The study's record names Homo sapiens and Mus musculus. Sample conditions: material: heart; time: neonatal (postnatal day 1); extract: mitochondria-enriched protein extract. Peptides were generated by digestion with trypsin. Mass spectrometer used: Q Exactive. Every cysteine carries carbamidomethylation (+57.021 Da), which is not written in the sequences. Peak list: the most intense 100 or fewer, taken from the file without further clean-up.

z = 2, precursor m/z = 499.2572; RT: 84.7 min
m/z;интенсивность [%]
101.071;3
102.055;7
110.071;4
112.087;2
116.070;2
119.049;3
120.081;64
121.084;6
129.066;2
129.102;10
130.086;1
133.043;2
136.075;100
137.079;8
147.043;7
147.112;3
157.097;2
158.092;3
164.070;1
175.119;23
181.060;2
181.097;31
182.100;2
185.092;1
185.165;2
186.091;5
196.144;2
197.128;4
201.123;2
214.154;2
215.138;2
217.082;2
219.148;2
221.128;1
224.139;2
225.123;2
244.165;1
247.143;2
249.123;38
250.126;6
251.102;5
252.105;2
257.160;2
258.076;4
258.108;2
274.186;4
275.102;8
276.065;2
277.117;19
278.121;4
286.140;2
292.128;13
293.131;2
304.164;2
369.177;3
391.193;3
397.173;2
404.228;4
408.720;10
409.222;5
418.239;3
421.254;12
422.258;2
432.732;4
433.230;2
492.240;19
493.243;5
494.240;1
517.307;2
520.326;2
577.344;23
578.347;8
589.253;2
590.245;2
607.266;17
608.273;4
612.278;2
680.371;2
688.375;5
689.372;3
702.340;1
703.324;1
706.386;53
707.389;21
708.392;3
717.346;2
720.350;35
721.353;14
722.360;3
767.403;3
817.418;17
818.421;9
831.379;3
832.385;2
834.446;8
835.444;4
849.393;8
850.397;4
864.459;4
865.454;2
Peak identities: 175.119 y1 +R, 274.186 y2 +V, 421.254 y3 +F, 520.326 y4 +V, 577.344 y5 +G, 706.386 y6 +E, 834.446 y7 +Q, 292.128 b2 +YQ, 158.092 y1-NH3, 257.160 y2-NH3, 404.228 y3-NH3, 688.375 y6-H2O, 817.418 y7-NH3, 408.720 y7-H2O++, 275.102 b2-NH3, 129.102 GV-CO internal, 157.097 GV internal, 219.148 VF-CO internal, 247.143 VF internal, 258.108 QE internal, 286.140 EGV internal, 304.164 GVF internal, 101.071 Q immonium, 102.055 E immonium, 112.087 R-NH3 immonium, 120.081 F immonium, 136.075 Y immonium, 121.084 F immonium M+1, 137.079 Y immonium M+1, 293.131 b2 M+1, 409.222 y7-H2O++ M+1, 422.258 y3 M+1, 578.347 y5 M+1, 707.389 y6 M+1, 708.392 y6 M+2, 818.421 y7-NH3 M+1, 835.444 y7 M+1
Top candidate: YQEGVFVR
Match probability: 0.99
Other possibilities: none
Mods: none | Formula: C46H68N12O13 | Explained intensity: 58% | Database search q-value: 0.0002 | From protein: Titin (Ttn, A2ASS6) | Location: 31931-31938 | Precursor neutral mass: 996.500 Da
Probable second peptide in the scan: FELDTSER, 2+, precursor 498.73. Ions: 277.117 b2, 391.193 y3, 492.240 y4, 607.266 y5, 720.350 y6, 849.393 y7